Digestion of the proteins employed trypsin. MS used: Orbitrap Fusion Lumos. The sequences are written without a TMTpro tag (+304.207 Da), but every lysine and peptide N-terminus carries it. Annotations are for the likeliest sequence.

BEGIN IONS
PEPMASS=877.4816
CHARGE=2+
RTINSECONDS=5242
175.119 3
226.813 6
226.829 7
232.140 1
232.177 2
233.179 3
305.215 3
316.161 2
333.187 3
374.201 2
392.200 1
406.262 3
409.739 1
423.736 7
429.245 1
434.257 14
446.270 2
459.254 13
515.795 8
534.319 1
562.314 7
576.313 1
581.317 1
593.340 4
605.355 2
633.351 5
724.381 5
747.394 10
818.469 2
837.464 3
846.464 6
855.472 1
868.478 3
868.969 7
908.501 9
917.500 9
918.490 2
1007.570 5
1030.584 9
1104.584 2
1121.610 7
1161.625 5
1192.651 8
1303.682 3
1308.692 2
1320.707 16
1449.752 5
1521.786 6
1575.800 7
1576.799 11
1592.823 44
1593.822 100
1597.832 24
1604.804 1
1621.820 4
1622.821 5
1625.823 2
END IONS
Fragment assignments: 175.119 is y1 +R, 232.140 is y2 +G, 333.187 is y3 +T, 446.270 is y4 +L, 593.340 is y5 +F, 724.381 is y6 +M, 837.464 is y7 +L, 908.501 is y8 +A, 1007.570 is y9 +V, 1121.610 is y10 +N, 1192.651 is y11 +A, 1320.707 is y12 +Q, 434.257 is b1 +E, 562.314 is b2 +Q, 633.351 is b3 +A, 747.394 is b4 +N, 846.464 is b5 +V, 917.500 is b6 +A, 1030.584 is b7 +L, 1161.625 is b8 +M, 1308.692 is b9 +F, 316.161 is y3-17, 429.245 is y4-17, 576.313 is y5-17, 1104.584 is y10-17, 1303.682 is y12-17, 406.262 is a1, 534.319 is a2, 605.355 is a3, 818.469 is a5, 868.478 is parent-18^2, 868.969 is parent-17^2, 392.200 is internal LMF, 305.215 is whole tag
Peptide matches:
* EQANVALMFLTGR (0.99)
Modified residues: only the fixed ones; Formula: C71[13C]7H129N19[15N]2O22S; Monoisotopic mass: 1752.9517 Da; Error: -1.8 ppm; Bonds covered: 12 of 12; Precursor neutral mass: 1752.949 Da